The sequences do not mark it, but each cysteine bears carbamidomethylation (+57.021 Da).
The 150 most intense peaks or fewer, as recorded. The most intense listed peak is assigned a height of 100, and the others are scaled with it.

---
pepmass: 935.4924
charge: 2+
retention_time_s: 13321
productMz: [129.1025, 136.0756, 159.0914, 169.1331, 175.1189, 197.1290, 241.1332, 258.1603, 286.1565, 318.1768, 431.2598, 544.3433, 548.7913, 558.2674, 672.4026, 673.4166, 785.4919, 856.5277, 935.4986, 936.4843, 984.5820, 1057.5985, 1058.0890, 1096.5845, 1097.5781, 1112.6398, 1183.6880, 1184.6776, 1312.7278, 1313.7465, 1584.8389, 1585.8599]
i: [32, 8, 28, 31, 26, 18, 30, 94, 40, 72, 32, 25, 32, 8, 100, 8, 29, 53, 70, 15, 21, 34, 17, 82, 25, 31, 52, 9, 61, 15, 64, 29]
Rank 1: WVSNAEAQQAIGALLGGGK
Confidence in the match: high, 99%
Modified residues: none | Chemical formula: C82H132N24O26 | Calculated mass: 1868.9745 Da | Matched intensity: 68% | Cleavages seen: 11 of 18 | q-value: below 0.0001 | Protein: DUF484 family protein (PP_5229, Q88CF2) | Protein positions: 137-155 | Species: Pseudomonas putida | Stretches of unproven order: W1-V2, S3-A5, G12-A13, G16-K19
Assigned peaks: 318.1768 -> y4 | 431.2598 -> y5 | 544.3433 -> y6 | 672.4026 -> y8 | 785.4919 -> y9 | 856.5277 -> y10 | 984.5820 -> y11 | 1112.6398 -> y12 | 1183.6880 -> y13 | 1312.7278 -> y14 | 1584.8389 -> y17 | 286.1565 -> b2 | 558.2674 -> b5 | 129.1025 -> y1-H2O | 258.1603 -> a2 | 935.4986 -> precursor++ | 159.0914 -> imm(W)

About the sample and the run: Biological source: Pseudomonas putida KT2440. Enzyme: trypsin. Data acquired on LTQ Orbitrap XL.